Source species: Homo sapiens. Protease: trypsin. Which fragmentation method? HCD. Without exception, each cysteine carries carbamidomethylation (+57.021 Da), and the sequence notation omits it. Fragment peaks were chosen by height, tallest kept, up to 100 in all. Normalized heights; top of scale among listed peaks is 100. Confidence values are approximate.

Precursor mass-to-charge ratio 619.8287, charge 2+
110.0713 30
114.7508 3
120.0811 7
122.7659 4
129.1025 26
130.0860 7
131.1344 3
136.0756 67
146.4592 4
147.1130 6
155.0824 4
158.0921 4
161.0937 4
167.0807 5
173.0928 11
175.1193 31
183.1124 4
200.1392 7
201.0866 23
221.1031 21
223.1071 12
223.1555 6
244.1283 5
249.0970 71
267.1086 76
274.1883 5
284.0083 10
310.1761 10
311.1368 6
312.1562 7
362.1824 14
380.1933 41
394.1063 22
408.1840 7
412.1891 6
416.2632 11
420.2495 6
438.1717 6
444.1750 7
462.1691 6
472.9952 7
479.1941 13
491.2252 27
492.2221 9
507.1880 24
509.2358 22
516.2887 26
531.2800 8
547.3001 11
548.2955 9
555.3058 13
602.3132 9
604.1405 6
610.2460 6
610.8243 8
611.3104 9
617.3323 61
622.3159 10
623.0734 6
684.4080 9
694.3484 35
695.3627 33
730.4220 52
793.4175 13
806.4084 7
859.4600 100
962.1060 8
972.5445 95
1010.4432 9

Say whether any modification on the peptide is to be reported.
Yes. Modification entry: deamidation on Q1.

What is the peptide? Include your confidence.
Q(deam)HLEITGGQVR, 99%

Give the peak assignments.
175.1193 y1 +R, 274.1883 y2 +V, 516.2887 y5 +GGQ, 617.3323 y6 +T, 730.4220 y7 +I, 859.4600 y8 +E, 972.5445 y9 +L, 555.3058 y10++ +H, 267.1086 b2 +Q(deam)H, 380.1933 b3 +L, 509.2358 b4 +E, 622.3159 b5 +I, 362.1824 b6++ +T, 158.0921 y1-NH3, 249.0970 b2-H2O, 491.2252 b4-H2O, 610.8243 precursor-H2O++, 611.3104 precursor-NH3++, 110.0713 immonium H

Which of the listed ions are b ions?
b2, b3, b4, b5 and b6.

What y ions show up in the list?
y1, y2, y5, y6, y7, y8, y9 and y10.

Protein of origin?
Glutamine--tRNA ligase (QARS1, P47897), residues 255 to 265.